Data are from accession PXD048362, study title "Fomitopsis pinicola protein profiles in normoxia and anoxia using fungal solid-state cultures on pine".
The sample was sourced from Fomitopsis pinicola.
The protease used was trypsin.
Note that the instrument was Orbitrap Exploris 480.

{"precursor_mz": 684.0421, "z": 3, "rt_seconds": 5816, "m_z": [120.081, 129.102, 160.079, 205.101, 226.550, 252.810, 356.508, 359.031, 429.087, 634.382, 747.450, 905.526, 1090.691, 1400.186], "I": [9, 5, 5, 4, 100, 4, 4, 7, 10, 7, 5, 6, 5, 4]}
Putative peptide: MTTEQLKELASALSILSSK [0.60]
Neutral mass: 2049.104 Da
What each peak is: [(634.382, "y6"), (905.526, "y9"), (747.450, "y7"), (129.102, "y1-H2O"), (205.101, "a2")]